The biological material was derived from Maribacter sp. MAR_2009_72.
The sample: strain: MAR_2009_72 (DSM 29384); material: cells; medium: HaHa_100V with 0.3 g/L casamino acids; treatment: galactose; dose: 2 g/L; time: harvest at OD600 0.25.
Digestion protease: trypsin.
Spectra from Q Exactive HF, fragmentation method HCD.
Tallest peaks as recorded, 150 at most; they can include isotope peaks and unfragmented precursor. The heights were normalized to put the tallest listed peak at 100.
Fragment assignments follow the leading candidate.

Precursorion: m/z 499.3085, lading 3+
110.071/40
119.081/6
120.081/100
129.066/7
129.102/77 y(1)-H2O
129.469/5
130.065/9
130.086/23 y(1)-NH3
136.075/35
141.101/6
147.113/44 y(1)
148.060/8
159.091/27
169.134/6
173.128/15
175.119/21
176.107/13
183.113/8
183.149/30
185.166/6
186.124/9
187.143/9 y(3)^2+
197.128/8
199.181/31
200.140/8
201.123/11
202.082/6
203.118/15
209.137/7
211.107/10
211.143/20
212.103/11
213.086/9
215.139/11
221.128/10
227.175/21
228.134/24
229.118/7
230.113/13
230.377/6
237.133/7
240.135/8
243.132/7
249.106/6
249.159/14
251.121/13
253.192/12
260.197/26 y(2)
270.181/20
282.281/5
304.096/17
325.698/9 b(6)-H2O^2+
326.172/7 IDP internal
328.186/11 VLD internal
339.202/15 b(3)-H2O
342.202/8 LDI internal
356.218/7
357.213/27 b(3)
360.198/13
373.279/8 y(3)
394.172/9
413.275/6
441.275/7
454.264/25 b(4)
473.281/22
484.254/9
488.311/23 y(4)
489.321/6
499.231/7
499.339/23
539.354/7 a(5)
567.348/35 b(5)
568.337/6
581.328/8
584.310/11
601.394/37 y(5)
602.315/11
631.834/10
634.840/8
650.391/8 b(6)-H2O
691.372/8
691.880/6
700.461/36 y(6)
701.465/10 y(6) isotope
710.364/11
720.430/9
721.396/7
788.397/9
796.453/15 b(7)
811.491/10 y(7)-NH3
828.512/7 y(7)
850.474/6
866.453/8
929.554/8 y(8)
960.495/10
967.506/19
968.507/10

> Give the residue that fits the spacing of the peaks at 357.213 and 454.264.
It works out to 97.051, which fits proline (P) (residue mass 97.053).

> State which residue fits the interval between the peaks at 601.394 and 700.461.
Here the gap is 99.067, a match for valine (V) with its residue mass of 99.068.

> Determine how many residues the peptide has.
13 amino acid residues.

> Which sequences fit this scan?
#1 KIDPITQVLDIIK (very strong, 99%)

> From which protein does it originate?
Pyruvate dehydrogenase E1 component subunit alpha (pdhA, A0A1H4JLE7, Maribacter dokdonensis), residues 264 to 276; the same sequence is also encoded elsewhere (other genes: 1).

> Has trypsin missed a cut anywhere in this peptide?
1 found, after K1.

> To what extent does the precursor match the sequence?
Compared with the calculated m/z (499.3080), the error amounts to +1.0 ppm.